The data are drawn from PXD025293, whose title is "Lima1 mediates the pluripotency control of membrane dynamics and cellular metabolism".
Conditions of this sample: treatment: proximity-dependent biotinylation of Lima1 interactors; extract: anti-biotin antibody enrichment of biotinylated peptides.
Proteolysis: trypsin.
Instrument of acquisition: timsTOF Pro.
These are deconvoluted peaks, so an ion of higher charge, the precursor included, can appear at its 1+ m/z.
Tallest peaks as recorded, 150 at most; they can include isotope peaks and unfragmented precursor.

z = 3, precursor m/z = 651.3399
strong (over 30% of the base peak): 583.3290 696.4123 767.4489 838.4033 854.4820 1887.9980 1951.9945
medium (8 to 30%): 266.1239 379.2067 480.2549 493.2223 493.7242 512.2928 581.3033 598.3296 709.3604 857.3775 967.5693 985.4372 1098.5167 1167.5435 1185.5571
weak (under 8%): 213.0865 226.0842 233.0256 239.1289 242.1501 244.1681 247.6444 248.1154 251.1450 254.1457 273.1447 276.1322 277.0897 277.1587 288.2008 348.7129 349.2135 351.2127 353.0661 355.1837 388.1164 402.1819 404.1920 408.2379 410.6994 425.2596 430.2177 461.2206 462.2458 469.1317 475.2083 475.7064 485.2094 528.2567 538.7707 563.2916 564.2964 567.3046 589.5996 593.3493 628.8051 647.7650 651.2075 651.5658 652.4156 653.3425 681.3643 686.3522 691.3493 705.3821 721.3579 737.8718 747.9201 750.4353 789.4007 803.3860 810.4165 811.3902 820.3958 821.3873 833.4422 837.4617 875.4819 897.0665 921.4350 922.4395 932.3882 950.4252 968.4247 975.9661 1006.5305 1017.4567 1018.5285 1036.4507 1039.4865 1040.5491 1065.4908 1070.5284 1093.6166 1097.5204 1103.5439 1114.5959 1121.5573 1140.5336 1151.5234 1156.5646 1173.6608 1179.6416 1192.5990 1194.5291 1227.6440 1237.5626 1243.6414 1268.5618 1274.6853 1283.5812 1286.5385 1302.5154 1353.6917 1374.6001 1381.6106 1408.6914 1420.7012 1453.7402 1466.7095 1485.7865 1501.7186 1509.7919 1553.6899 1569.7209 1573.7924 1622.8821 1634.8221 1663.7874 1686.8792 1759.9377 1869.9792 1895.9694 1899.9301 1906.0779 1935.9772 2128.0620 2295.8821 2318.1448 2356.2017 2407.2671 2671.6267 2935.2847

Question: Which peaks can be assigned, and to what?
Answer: {"288.2008": "y(2)", "425.2596": "y(3)", "512.2928": "y(4)", "583.3290": "y(5)", "696.4123": "y(6)", "348.7129": "y(6)^2+", "767.4489": "y(7)", "854.4820": "y(8)", "967.5693": "y(9)", "1114.5959": "y(10)", "1243.6414": "y(11)", "686.3522": "y(12)^2+", "1573.7924": "y(14)", "1686.8792": "y(15)", "266.1239": "b(3)", "379.2067": "b(4)", "480.2549": "b(5)", "581.3033": "b(6)", "709.3604": "b(7)", "355.1837": "b(7)^2+", "838.4033": "b(8)", "985.4372": "b(9)", "493.2223": "b(9)^2+", "1098.5167": "b(10)", "1185.5571": "b(11)", "408.2379": "y(3)-NH3", "247.6444": "y(4)-H2O^2+", "837.4617": "y(8)-NH3", "1179.6416": "y(11)-CH4SO", "1353.6917": "y(12)-H2O", "1509.7919": "y(14)-CH4SO", "1622.8821": "y(15)-CH4SO", "1759.9377": "y(16)-CH4SO", "248.1154": "b(3)-H2O", "462.2458": "b(5)-H2O", "563.2916": "b(6)-H2O", "691.3493": "b(7)-H2O", "820.3958": "b(8)-H2O", "410.6994": "b(8)-H2O^2+", "921.4350": "b(9)-CH4SO", "1121.5573": "b(11)-CH4SO", "1167.5435": "b(11)-H2O", "1192.5990": "b(12)-CH4SO", "351.2127": "a(4)", "681.3643": "a(7)", "1070.5284": "a(10)", "1951.9945": "precursor", "493.7242": "b(9)^2+ isotope"}

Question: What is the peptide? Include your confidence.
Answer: GAHLTTQEM(ox)LSALASHIR (very high, 99%)

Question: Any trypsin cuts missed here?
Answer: Missed sites: 0.

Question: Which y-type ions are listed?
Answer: y2, y3, y4, y5, y6, y7, y8, y9, y10, y11, y12, y14 and y15.

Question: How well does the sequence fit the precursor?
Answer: The calculated m/z equals 651.3388; accordingly, the error equals +1.7 ppm.